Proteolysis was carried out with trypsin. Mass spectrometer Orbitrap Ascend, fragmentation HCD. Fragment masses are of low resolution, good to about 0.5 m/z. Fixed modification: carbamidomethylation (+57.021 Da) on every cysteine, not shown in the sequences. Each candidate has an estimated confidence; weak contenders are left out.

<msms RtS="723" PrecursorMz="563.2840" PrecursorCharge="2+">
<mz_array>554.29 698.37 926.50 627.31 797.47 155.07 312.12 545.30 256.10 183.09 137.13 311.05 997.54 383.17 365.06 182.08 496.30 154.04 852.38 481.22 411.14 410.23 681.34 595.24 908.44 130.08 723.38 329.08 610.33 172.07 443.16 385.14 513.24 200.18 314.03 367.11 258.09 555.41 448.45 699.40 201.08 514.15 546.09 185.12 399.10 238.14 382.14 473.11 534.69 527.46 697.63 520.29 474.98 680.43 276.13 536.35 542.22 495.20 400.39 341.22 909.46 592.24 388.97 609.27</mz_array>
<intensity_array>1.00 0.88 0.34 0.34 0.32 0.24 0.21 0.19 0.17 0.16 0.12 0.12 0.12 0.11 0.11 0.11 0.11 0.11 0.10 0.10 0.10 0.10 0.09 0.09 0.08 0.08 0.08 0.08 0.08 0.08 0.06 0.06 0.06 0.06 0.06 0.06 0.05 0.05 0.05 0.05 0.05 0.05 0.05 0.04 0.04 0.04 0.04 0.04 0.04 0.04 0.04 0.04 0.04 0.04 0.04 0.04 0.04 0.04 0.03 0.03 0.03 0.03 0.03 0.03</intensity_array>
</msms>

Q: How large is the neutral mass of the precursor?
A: 1124.553 Da, found by subtracting 1.00728 from the m/z and multiplying the difference by 2.

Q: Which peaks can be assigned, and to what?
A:
155.07  y1
256.10  y2
385.14  y3
513.24  y4
627.31  y5
698.37  y6
797.47  y7
926.50  y8
997.54  y9
200.18  b2
329.08  b3
137.13  y1-H2O
238.14  y2-H2O
495.20  y4-H2O
496.30  y4-NH3
609.27  y5-H2O
610.33  y5-NH3
680.43  y6-H2O
681.34  y6-NH3
908.44  y8-H2O
182.08  b2-H2O
183.09  b2-NH3
311.05  b3-H2O
312.12  b3-NH3
410.23  b4-H2O
411.14  b4-NH3
481.22  b5-H2O
595.24  b6-H2O
723.38  b7-H2O
852.38  b8-H2O
172.07  a2
554.29  precursor-H2O++
699.40  y6 iso1

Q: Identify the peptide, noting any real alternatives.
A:
#1 QAEVANQETK(+8.01), very strong

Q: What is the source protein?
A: Non-histone chromosomal protein HMG-14 (HMGN1, P05114), residues 62 to 71.

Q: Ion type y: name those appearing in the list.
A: y1, y2, y3, y4, y5, y6, y7, y8 and y9.

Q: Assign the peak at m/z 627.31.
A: m/z 627.31 is due to y5, that is, the last 5 residues (NQETK), charge 1+.